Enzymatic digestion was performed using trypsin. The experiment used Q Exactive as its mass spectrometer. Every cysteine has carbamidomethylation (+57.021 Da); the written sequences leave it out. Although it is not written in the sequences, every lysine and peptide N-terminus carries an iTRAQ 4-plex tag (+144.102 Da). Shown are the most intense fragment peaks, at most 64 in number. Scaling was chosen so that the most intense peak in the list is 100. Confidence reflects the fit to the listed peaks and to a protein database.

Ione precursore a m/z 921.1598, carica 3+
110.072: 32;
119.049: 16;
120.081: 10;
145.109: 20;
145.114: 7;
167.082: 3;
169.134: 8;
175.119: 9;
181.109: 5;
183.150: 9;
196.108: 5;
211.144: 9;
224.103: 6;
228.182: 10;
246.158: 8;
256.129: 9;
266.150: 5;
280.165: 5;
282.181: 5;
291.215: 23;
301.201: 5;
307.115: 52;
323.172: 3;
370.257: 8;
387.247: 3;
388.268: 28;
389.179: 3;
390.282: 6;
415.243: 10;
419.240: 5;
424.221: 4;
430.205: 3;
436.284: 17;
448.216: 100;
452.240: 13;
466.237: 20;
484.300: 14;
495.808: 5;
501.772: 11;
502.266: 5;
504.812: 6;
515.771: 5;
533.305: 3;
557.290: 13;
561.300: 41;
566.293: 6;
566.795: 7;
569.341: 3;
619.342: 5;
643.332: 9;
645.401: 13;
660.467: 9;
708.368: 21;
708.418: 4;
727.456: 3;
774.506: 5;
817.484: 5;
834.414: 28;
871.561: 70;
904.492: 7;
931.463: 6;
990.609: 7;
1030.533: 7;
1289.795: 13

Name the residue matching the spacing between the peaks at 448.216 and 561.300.
The residue matching the gap of 113.084 is leucine or isoleucine (L/I), residue mass 113.084.

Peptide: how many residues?
22 amino acid residues.

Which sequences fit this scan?
TSDIFGS(ph)PVTATAPLAHPNKPK - very strong, 99%

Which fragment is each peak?
b3 448.216, y5 871.561, b4 561.300, imm. H 110.072, b7-H3PO4 834.414, y2 388.268, y1 291.215, b5 708.368, whole tag 145.109, y5++ 436.284, PNK internal 484.300, y9 1289.795, y9++ 645.401, imm. F 120.081, y3 660.467, PL internal 211.144, PL-CO internal 183.150, b1 246.158, y2-H2O 370.257, b9-H3PO4 1030.533, y6++ 504.812, b8-H3PO4 931.463, APL internal 282.181, y4 774.506, y13++ 817.484, PLAH internal 419.240, NK internal 387.247, a4 533.305, b3-H2O 430.205

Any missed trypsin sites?
It has none.

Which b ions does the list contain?
b1, b3, b4 and b5.

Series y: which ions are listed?
y1, y2, y3, y4, y5, y6, y9 and y13.

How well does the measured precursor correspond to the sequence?
Since the calculated m/z is 921.1598, the error works out to 0.0 ppm.